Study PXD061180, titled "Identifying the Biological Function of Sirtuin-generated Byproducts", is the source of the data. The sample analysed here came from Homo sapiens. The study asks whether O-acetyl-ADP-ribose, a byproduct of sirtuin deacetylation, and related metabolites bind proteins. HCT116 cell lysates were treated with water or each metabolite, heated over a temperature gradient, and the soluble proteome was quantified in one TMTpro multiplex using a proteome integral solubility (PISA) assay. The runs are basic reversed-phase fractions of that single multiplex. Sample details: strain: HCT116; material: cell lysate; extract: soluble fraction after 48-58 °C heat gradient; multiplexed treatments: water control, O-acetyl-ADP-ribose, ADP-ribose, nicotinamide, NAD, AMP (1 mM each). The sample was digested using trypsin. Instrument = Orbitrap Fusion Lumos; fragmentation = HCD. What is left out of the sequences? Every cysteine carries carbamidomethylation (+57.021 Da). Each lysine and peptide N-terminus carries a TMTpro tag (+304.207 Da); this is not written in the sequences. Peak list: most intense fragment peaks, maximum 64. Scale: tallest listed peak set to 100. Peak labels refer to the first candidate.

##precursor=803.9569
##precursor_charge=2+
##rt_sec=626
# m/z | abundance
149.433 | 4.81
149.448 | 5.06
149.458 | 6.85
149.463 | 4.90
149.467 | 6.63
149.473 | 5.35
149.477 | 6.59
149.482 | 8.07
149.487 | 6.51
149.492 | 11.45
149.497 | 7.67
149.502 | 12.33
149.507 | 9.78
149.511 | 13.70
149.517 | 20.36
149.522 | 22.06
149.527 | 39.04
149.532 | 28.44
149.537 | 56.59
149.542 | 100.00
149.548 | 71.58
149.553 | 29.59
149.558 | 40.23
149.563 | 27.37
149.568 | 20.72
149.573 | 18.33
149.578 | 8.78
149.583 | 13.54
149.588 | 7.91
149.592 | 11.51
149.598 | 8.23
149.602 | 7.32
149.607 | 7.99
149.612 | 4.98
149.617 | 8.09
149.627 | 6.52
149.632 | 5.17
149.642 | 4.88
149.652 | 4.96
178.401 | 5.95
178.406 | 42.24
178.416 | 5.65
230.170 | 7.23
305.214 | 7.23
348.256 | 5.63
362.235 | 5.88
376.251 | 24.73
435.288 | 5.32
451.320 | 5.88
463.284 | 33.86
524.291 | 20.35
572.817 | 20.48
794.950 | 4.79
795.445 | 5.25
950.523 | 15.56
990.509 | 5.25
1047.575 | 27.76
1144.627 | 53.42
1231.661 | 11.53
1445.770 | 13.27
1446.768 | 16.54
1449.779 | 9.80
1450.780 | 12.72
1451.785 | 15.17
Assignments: {"y1": 451.320, "y6": 950.523, "y7": 1047.575, "y7^2": 524.291, "y8": 1144.627, "y8^2": 572.817, "y9": 1231.661, "b1": 376.251, "b2": 463.284, "a1": 348.256, "a2": 435.288, "prec-18^2": 794.950, "prec-17^2": 795.445, "intact tag": 305.214}
What it could be:
* ASPPPSSNNK 99%
Modified residues: only the fixed ones | Monoisotopic mass: 1605.8972 Da | Error: +1.3 ppm | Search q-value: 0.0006 | Protein: Sterol-4-alpha-carboxylate 3-dehydrogenase, decarboxylating (NSDHL, Q15738) | Residues: 105-114 | Measured neutral mass: 1605.899 Da | Order taken from the database: P5-N9